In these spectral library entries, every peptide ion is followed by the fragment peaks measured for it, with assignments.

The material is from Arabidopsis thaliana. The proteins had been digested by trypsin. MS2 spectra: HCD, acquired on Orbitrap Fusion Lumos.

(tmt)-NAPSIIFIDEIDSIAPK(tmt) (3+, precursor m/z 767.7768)
120.081:35 [immonium F];
178.312:15;
230.170:12 [tag ion];
245.077:14 [int DE];
332.124:6;
356.714:6;
358.161:9 [int IDE];
376.187:12 [int FID];
376.276:50 [y1];
413.256:30;
415.251:10 [b2];
473.329:100 [y2];
486.790:21;
489.361:21;
543.333:8;
544.366:56 [y3];
560.398:23;
599.336:9 [b4];
650.372:18;
656.798:10;
657.450:8 [y4];
684.425:6 [a5];
689.440:22;
692.319:7;
712.420:52 [b5];
737.403:8;
744.482:10 [y5];
802.524:21;
825.504:76 [b6];
852.430:10;
859.509:16 [y6];
901.592:6;
972.573:39 [b7];
981.472:12;
1085.656:14 [b8];
1096.500:32;
1200.681:9 [b9];
1312.591:6;
1329.725:11 [b10];
1401.635:7
Confidence: 99%

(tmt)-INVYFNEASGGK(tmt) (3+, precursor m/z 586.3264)
110.071:23;
120.081:44 [immonium F];
136.076:39 [immonium Y];
178.304:8;
178.314:25;
226.082:8 [int NE-H2O];
230.171:26 [tag ion];
244.093:17 [int NE];
262.119:19 [int FN];
343.255:11 [b1];
376.277:44 [y1];
415.723:18;
429.720:26;
433.298:28 [y2];
457.299:18 [b2];
458.231:63;
489.361:19;
490.320:76 [y3];
500.776:11;
514.773:19;
528.372:16 [a3];
555.297:18;
556.367:83 [b3];
577.352:95 [y4];
581.009:11;
614.410:7;
618.405:27;
630.379:7 [y5-H2O];
635.837:8;
648.389:37 [y5];
691.437:9 [a4];
719.431:100 [b4];
721.373:41;
731.489:31;
777.431:7 [y6];
844.572:8;
866.500:45 [b5];
901.595:18;
980.544:29 [b6];
1109.591:9 [b7]
Confidence: 99%

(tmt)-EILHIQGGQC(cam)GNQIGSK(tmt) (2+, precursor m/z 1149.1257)
178.304:13;
178.314:43;
223.155:7 [int LH-CO];
230.170:40 [tag ion];
251.150:10 [int LH];
331.218:8 [a1];
359.214:45 [b1];
364.235:11 [int ILH];
376.277:17 [y1];
444.303:15 [a2];
463.310:16 [y2];
472.298:55 [b2];
520.331:56 [y3];
557.388:9 [a3];
585.383:81 [b3];
633.415:25 [y4];
694.446:29 [a4];
721.440:8;
722.442:100 [b4];
744.445:7 [y5-NH3];
761.474:8 [y5];
807.531:10 [a5];
835.526:41 [b5];
856.940:7 [y14^2];
932.538:19 [y7];
963.585:20 [b6];
1092.568:17 [y8];
1140.121:7 [precursor-H2O^2];
1140.616:24 [precursor-NH3^2];
1193.548:6;
1205.693:6 [b9];
1277.648:9 [y10];
1317.646:5 [y11-NH3];
1334.671:34 [y11];
1444.713:10 [y12-H2O];
1445.703:17 [y12-NH3];
1462.731:29 [y12];
1575.815:17 [y13];
1712.874:14 [y14];
1958.169:11
Confidence: 99%